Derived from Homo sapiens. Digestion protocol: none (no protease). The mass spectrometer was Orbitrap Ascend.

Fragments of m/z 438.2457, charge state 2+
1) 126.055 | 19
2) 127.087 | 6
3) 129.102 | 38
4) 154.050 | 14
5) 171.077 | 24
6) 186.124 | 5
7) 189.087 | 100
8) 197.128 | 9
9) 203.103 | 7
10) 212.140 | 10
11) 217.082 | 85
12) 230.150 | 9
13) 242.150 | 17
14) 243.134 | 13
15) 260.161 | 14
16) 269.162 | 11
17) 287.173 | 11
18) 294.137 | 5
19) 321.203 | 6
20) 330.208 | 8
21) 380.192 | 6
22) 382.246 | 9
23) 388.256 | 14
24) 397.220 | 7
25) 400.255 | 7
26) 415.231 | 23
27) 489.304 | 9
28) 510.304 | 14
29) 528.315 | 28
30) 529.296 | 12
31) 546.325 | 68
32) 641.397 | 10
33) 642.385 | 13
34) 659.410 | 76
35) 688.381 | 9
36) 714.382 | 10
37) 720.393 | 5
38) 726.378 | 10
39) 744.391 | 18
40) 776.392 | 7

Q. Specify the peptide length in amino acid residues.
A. The peptide is 8 residues long.

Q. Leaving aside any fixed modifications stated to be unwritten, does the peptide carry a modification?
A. No, none.

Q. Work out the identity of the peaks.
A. 260.161 = y(2)+ +QI, 388.256 = y(3)+ +K, 489.304 = y(4)+ +T, 546.325 = y(5)+ +G, 659.410 = y(6)+ +I, 330.208 = y(6)++, 217.082 = b(2)+ +SE, 744.391 = b(7)+, 242.150 = y(2)-H2O+, 243.134 = y(2)-NH3+, 528.315 = y(5)-H2O+, 529.296 = y(5)-NH3+, 641.397 = y(6)-H2O+, 642.385 = y(6)-NH3+, 321.203 = y(6)-H2O++, 726.378 = b(7)-H2O+, 189.087 = a(2)+, 212.140 = internal TK-H2O, 230.150 = internal TK, 269.162 = internal GTK-H2O, 287.173 = internal GTK, 400.255 = internal IGTK, 415.231 = internal GTKQ

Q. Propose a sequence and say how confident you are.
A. SEIGTKQI
How sure: very strong, 99%

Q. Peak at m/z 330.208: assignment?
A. m/z 330.208 represents y(6)++, namely the last 6 residues (IGTKQI), charge 2+.